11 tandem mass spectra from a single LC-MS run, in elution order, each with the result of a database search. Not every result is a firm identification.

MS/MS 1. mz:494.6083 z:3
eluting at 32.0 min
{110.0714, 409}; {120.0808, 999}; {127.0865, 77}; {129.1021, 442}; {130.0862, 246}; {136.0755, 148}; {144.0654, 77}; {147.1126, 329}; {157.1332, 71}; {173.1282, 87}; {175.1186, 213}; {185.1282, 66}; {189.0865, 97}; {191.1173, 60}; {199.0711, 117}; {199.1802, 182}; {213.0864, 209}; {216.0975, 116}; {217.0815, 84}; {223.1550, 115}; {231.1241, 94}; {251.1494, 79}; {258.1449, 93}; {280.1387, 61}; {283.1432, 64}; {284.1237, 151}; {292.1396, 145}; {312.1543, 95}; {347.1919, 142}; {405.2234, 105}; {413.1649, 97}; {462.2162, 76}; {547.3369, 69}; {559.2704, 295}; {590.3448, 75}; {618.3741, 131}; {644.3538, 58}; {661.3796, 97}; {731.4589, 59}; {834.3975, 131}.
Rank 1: LLK(carb)HIGAFPDAEK
Certainty: 35%
Not ruled out: (carb)-LLKHIGAFPDAEK, probability 5%
Too few site-determining ions to place the modification firmly.
Peak identities, assuming the first:
imm(F) 120.0808
y1-18 129.1021
imm(H) 110.0714
y1 147.1126
y5 559.2704
y1-17 130.0862
int(PD) 213.0864
a2 199.1802
int(PDA) 284.1237
y3 347.1919
y8 834.3975
int(HI-28) 223.1550
int(PDAE) 413.1649
y2-18 258.1449
int(HI) 251.1494
y4 462.2162
y5(2+) 280.1387

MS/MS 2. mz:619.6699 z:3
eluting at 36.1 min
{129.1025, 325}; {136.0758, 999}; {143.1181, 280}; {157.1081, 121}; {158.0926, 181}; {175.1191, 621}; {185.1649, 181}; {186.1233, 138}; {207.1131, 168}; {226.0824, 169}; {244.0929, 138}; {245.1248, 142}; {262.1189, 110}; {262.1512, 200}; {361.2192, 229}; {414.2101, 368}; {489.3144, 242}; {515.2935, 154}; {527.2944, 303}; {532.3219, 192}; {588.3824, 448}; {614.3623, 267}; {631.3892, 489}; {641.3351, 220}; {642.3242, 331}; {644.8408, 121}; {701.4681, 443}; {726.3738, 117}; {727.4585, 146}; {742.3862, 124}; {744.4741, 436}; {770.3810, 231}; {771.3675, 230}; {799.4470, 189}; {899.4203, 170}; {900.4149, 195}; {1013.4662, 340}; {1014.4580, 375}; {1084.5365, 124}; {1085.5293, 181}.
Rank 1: no confident match

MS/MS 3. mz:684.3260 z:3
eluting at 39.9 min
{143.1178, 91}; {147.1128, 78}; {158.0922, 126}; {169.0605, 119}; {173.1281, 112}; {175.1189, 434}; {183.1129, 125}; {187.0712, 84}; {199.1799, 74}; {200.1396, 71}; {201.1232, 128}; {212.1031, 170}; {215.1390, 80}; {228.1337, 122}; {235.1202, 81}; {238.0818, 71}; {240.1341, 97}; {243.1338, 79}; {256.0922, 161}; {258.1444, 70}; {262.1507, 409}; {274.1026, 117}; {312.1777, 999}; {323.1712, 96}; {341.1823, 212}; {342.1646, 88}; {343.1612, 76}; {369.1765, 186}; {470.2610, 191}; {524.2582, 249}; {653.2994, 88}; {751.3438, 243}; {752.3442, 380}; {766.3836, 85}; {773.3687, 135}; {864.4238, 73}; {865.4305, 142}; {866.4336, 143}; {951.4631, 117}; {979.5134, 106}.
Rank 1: LNQC(cam)QLDN(deam)INALEPDHR
Certainty: 35%
Not ruled out: LNQC(cam)Q(deam)LDNINALEPDHR, probability 25%; LNQ(deam)C(cam)QLDNINALEPDHR, probability 20%
Too few site-determining ions to place the modification firmly.
Peak identities, assuming the first:
y2 312.1777
y1 175.1189
y4 524.2582
y1-17 158.0922
b2 228.1337
y8 951.4631
y5 653.2994
y6 766.3836
int(N(deam)IN) 343.1612
a2 200.1396

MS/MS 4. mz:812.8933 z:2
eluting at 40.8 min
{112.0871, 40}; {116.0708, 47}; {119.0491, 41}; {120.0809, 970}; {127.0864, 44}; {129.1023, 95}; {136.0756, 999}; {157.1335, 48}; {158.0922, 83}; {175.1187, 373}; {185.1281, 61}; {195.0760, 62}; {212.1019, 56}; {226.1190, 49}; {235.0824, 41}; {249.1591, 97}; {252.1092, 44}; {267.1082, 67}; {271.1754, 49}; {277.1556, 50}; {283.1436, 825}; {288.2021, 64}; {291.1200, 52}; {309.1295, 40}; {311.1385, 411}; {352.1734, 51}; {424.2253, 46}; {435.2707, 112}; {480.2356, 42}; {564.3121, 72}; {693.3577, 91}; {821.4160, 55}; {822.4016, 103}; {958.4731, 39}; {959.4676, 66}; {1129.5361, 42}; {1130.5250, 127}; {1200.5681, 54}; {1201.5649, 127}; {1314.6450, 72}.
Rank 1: FYLAGNHEQ(deam)EFLR
Certainty: 98%
PTMs: deamidation on Q9
Calculated mass: 1623.7682 Da
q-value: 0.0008
Peak identities:
imm(Y) 136.0756
imm(F) 120.0809
a2 283.1436
b2 311.1385
y1 175.1187
y9 1130.5250
y10 1201.5649
y3 435.2707
y6 822.4016
int(YL-28) 249.1591
y5 693.3577
y1-17 158.0922
y4 564.3121
y11 1314.6450
int(HE) 267.1082
y7 959.4676
y2 288.2021
int(LA) 185.1281
int(YL) 277.1556
y2-17 271.1754
int(LA-28) 157.1335
b3 424.2253
int(NH) 252.1092
y7(2+) 480.2356
int(GNH) 309.1295
imm(R-17) 112.0871

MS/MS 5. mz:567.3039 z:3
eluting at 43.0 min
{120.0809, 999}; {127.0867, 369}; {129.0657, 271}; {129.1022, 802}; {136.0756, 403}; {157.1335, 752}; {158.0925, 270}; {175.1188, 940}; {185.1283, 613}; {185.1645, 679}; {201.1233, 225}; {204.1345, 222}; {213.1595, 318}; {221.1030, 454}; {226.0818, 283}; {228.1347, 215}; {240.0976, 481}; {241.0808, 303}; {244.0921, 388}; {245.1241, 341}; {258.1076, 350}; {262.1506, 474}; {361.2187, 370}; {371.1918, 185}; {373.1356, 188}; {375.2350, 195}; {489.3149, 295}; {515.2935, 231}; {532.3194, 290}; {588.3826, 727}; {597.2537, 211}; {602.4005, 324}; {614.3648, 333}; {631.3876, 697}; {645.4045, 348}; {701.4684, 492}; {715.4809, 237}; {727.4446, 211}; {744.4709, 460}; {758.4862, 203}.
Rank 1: QEINEENVIVK(carb)VSR
Certainty: 90%
PTMs: carbamylation on K11
Calculated mass: 1698.8901 Da
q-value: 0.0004
Peak identities:
y1 175.1188
y5 631.3876
b2-18 240.0976
y2 262.1506
y6 744.4709
y3 361.2187
b2 258.1076
y2-17 245.1241
y5-17 614.3648
b2-17 241.0808
y4 532.3194
y1-17 158.0925
y4-17 515.2935
b5-17 597.2537
y6-17 727.4446
int(NEE) 373.1356
b3 371.1918

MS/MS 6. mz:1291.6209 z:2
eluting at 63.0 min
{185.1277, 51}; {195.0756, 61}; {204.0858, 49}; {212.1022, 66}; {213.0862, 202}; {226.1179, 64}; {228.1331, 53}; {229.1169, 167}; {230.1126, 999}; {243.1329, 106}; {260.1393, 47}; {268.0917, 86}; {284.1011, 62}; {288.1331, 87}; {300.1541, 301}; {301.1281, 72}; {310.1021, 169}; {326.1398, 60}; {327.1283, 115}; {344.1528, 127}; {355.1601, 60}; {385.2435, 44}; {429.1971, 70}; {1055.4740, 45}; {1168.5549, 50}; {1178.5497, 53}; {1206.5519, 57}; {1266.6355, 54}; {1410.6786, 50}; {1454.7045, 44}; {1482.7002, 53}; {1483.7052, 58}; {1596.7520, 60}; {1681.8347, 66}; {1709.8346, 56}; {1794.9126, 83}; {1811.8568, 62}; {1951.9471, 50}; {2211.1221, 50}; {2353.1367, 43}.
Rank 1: LDALEPDNRIESEGGLIETWNPN
Certainty: 90%
PTMs: none
Calculated mass: 2581.2296 Da
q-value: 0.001
Peak identities:
y2 230.1126
b3 300.1541
y2-17 213.0862
b2 229.1169
y3 344.1528
y3-17 327.1283
int(LE) 243.1329
int(TW) 288.1331
int(WN) 301.1281
int(DALE) 429.1971
a16 1681.8347
y2-18 212.1022
y16-17 1811.8568
b15 1596.7520
b13+i 1483.7052
b16 1709.8346
b11 1266.6355
int(GGL) 228.1331
b13 1482.7002
int(AL) 185.1277
b21-17(2+) 1168.5549
b18 1951.9471
int(TW-28) 260.1393
a13 1454.7045
b21 2353.1367

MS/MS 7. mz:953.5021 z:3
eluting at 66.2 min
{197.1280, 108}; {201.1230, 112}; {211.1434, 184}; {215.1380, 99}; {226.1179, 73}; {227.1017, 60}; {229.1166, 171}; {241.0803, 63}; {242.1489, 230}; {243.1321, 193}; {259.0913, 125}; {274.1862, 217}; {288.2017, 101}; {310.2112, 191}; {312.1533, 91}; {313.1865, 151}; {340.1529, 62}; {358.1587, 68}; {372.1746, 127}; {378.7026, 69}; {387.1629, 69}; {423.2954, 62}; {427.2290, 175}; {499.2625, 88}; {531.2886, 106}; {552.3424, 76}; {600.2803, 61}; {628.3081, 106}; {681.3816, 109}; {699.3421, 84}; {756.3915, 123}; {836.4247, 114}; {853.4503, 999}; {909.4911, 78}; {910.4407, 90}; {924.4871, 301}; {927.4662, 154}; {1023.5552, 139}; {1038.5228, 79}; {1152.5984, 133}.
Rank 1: AAVAWEAGK(carb)PLVIEEVEVAPPQAGEVR
Certainty: 90%
PTMs: carbamylation on K9
Calculated mass: 2857.4974 Da
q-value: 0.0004
Peak identities:
y8 853.4503
y9 924.4871
b3 242.1489
y2 274.1862
int(IE) 243.1321
int(PLV) 310.2112
int(PL) 211.1434
y8(2+) 427.2290
int(EV) 229.1166
b9 927.4662
b4 313.1865
y10 1023.5552
y11 1152.5984
int(IEE) 372.1746
int(EE) 259.0913
y7 756.3915
y8-17 836.4247
int(EV-28) 201.1230
int(PLVIEE) 681.3816
b6 628.3081
y5 531.2886
int(IE-28) 215.1380
b9-17 910.4407
b5 499.2625
b7 699.3421
int(PQ) 226.1179
int(AWE) 387.1629
y7(2+) 378.7026
int(EEV) 358.1587
int(EE-18) 241.0803
int(PLVI) 423.2954

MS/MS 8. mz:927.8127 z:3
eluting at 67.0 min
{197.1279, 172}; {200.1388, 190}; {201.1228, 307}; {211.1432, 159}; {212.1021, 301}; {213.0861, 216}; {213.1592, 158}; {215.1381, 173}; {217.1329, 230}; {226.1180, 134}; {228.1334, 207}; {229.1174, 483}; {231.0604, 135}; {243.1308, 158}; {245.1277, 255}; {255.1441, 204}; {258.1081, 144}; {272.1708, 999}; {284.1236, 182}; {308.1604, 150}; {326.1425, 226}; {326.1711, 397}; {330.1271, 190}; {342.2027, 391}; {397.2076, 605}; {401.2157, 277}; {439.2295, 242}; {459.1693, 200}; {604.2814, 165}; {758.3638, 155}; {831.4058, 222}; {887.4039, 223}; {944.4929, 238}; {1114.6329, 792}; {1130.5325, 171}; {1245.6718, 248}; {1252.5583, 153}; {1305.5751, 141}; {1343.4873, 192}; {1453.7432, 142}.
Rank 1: FPGITHPGIIGTAPSM(ox)ELLNIWNER selected as M+2
Certainty: 25%
Not ruled out: FPGLTHPGIIGTAPSM(ox)ELLNIWNER selected as M+2, probability 25%; FPGITHP(ox)GIIGTAPSMELLNIWNER selected as M+2, probability 5%
Peak identities, assuming the first:
b2 245.1277
y7 944.4929
a2 217.1329
y6 831.4058
y4 604.2814
y12-64 1453.7432

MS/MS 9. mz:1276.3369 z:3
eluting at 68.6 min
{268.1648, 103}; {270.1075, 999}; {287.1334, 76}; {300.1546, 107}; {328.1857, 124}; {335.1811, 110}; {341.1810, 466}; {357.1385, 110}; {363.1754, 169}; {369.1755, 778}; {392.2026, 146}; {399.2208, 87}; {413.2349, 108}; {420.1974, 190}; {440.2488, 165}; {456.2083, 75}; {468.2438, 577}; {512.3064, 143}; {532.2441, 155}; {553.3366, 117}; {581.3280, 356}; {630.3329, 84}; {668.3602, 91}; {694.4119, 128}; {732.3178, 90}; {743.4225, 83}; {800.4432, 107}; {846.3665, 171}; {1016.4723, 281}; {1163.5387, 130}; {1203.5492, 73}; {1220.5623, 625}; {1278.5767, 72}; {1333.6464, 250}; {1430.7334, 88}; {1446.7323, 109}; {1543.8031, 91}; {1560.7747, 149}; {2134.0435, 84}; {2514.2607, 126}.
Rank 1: (carb)-LSPGDVFVIPAGHPVAINASSDLNLIGLGINAENNER
Certainty: 25%
Peak identities:
b3 341.1810
y9 1016.4723
y7 846.3665
y4 532.2441
y6 732.3178
b14 1430.7334
y2-17 287.1334

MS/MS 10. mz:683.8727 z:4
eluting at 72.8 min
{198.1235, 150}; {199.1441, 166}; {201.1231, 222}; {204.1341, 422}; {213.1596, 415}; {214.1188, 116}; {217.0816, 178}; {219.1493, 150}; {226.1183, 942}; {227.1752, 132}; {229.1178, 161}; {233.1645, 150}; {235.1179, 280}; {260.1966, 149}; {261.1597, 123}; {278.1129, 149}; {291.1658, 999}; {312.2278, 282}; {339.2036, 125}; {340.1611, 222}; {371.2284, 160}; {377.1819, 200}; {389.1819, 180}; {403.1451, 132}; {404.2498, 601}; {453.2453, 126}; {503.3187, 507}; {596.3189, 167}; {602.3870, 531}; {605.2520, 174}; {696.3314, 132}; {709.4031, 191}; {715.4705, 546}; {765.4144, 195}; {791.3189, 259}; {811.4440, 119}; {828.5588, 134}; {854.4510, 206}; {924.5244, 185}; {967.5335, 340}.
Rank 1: SK(carb)PHTLFLPQYTDADFILVVLSGK
Certainty: 25%
Peak identities:
y3 291.1658
int(PQ) 226.1183
y4 404.2498
y7 715.4705
y6 602.3870
y5 503.3187
y2 204.1341
int(LV) 213.1596
b8 967.5335
int(LVV) 312.2278
int(PH) 235.1179
int(LS) 201.1231
b7 854.4510
int(PHTLFL) 709.4031
int(PQY) 389.1819
int(TD) 217.0816
int(PQYTD) 605.2520
int(PHTLF) 596.3189
int(VV) 199.1441
int(PQ-28) 198.1235
int(LF-28) 233.1645
y8 828.5588
int(IL) 227.1752
int(TDAD) 403.1451
int(LPQ) 339.2036
int(LF) 261.1597

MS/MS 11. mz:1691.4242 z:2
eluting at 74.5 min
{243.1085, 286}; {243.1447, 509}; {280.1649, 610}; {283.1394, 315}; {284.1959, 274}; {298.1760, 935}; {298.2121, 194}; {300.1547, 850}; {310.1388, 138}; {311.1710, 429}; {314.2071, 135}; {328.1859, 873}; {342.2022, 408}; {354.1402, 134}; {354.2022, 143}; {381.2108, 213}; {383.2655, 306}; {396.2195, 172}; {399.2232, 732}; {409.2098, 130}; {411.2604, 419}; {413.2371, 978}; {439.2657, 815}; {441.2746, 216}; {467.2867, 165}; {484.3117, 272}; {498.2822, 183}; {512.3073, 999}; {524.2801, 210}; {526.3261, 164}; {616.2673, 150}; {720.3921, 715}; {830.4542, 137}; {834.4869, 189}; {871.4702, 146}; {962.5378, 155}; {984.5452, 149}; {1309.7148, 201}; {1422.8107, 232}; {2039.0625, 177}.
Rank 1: VLDLAIPVNKPGQLQSFLLSGTQNQPSLLSGF
Certainty: 60%
Peak identities:
b5 512.3073
int(LDLA) 413.2371
int(PSL) 298.1760
b3 328.1859
int(DLA) 300.1547
int(PVNK) 439.2657
y7 720.3921
int(PSL-18) 280.1649
int(PVN) 311.1710
int(PSLL) 411.2604
int(LDL) 342.2022
int(PGQ) 283.1394
a5 484.3117
b4 441.2746
int(PGQLQ) 524.2801
int(LAI) 298.2121
y3 310.1388
int(LLS) 314.2071

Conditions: Enzyme used for proteolysis: trypsin. The peptide ions were fragmented by HCD.